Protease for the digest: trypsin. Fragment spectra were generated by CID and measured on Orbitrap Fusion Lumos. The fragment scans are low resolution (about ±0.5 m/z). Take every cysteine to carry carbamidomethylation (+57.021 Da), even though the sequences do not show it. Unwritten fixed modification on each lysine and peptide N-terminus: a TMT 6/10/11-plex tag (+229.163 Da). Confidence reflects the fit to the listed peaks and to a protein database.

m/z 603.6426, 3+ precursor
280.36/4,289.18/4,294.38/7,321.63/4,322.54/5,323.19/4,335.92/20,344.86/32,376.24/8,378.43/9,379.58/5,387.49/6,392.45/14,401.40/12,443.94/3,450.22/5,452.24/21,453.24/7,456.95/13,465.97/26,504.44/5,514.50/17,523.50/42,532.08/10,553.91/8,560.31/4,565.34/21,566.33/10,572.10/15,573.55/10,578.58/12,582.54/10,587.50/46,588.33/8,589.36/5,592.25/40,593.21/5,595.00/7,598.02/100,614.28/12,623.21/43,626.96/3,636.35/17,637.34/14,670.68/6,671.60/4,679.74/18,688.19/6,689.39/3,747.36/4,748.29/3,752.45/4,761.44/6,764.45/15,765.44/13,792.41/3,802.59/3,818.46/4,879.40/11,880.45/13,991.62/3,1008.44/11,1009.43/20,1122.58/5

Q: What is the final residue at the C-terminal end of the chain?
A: Arginine, symbol R.

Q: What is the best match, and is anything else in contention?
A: GYHTLEDQALYNR [0.99]

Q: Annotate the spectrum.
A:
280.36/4 unassigned,289.18/4 y2,294.38/7 b3 2+,321.63/4 unassigned,322.54/5 unassigned,323.19/4 unassigned,335.92/20 unassigned,344.86/32 b4 2+,376.24/8 unassigned,378.43/9 unassigned,379.58/5 unassigned,387.49/6 unassigned,392.45/14 unassigned,401.40/12 b5 2+,443.94/3 unassigned,450.22/5 b2,452.24/21 y3,453.24/7 y3 isotope,456.95/13 b6-H2O 2+,465.97/26 b6 2+,504.44/5 unassigned,514.50/17 b7-H2O 2+,523.50/42 b7 2+,532.08/10 unassigned,553.91/8 unassigned,560.31/4 unassigned,565.34/21 y4,566.33/10 y4 isotope,572.10/15 unassigned,573.55/10 unassigned,578.58/12 unassigned,582.54/10 unassigned,587.50/46 b8 2+,588.33/8 unassigned,589.36/5 unassigned,592.25/40 unassigned,593.21/5 unassigned,595.00/7 unassigned,598.02/100 prec-H2O 3+,614.28/12 b9-NH3 2+ or b9-H2O 2+,623.21/43 b9 2+,626.96/3 unassigned,636.35/17 y5,637.34/14 unassigned,670.68/6 unassigned,671.60/4 unassigned,679.74/18 unassigned,688.19/6 unassigned,689.39/3 unassigned,747.36/4 y6-NH3,748.29/3 unassigned,752.45/4 unassigned,761.44/6 unassigned,764.45/15 y6,765.44/13 unassigned,792.41/3 unassigned,802.59/3 unassigned,818.46/4 unassigned,879.40/11 y7,880.45/13 unassigned,991.62/3 unassigned,1008.44/11 y8,1009.43/20 unassigned,1122.58/5 unassigned